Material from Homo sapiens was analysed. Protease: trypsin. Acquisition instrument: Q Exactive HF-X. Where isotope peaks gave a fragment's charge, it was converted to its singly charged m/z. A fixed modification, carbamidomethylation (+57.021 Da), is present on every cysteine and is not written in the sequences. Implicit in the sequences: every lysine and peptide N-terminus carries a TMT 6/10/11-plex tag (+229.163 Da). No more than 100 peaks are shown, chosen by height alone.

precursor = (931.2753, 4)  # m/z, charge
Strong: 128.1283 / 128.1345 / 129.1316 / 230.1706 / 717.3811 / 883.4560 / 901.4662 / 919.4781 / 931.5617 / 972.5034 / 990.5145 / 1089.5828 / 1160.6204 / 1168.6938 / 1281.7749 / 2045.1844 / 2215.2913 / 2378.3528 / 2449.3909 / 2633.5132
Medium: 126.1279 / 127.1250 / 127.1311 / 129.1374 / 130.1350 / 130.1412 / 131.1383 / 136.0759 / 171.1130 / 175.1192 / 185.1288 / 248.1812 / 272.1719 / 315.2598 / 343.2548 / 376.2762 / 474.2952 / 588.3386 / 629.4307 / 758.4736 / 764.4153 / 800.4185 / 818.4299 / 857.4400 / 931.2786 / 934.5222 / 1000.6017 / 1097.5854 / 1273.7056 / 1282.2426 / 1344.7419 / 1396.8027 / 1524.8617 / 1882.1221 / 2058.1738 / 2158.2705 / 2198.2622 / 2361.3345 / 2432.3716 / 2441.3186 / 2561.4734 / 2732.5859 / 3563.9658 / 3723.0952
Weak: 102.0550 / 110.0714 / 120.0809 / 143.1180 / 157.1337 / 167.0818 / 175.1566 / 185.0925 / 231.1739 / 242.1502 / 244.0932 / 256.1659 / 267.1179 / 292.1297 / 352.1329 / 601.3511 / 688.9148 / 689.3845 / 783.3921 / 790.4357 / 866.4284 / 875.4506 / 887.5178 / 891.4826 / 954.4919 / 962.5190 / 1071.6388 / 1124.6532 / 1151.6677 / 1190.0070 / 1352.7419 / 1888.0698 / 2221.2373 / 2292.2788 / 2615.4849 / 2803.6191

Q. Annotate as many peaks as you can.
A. 175.12 -> y1 +R; 272.17 -> y2 +P; 629.43 -> y3 +K; 758.47 -> y4 +E; 887.52 -> y5 +E; 1000.60 -> y6 +L; 1071.64 -> y7 +A; 1168.69 -> y8 +P; 1281.77 -> y9 +L; 1396.80 -> y10 +D; 1524.86 -> y11 +Q; 1882.12 -> y12 +K; 2045.18 -> y13 +Y; 2158.27 -> y14 +I; 2215.29 -> y15 +G; 2378.35 -> y16 +Y; 2449.39 -> y17 +A; 2633.51 -> y19 +AL; 2732.59 -> y20 +V; 2803.62 -> y21 +A; 343.25 -> b1 +L; 474.30 -> b2 +M; 588.34 -> b3 +N; 717.38 -> b4 +E; 818.43 -> b5 +T; 919.48 -> b6 +T; 990.51 -> b7 +A; 1089.58 -> b8 +V; 1160.62 -> b9 +A; 1273.71 -> b10 +L; 1344.74 -> b11 +A; 2441.32 -> b18; 1151.67 -> y8-NH3; 2361.33 -> y16-NH3; 2432.37 -> y17-NH3; 2615.48 -> y19-H2O; 800.42 -> b5-H2O; 901.47 -> b6-H2O; 972.50 -> b7-H2O; 1352.74 -> b21-H2O++; 315.26 -> a1; 689.38 -> a4; 790.44 -> a5; 891.48 -> a6; 962.52 -> a7; 931.28 -> precursor++++; 143.12 -> int(AV-CO); 157.13 -> int(AL-CO); 171.11 -> int(AV); 185.13 -> int(AL); 242.15 -> int(AVA); 244.09 -> int(NE); 256.17 -> int(ALA); 292.13 -> int(AYG); 601.35 -> int(KQD); 764.42 -> int(YKQD); 102.06 -> imm. E; 136.08 -> imm. Y; 230.17 -> intact tag; 126.13 -> reporter; 127.13 -> reporter; 127.13 -> reporter; 128.13 -> reporter; 128.13 -> reporter; 129.13 -> reporter; 129.14 -> reporter; 130.14 -> reporter; 130.14 -> reporter; 131.14 -> reporter; 231.17 -> intact tag isotope

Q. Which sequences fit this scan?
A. LMNETTAVALAYGIYKQDLPALEEKPR
Reliability: firm, 99%

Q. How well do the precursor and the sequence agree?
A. Compared with the calculated m/z (931.2756), the error amounts to -0.3 ppm.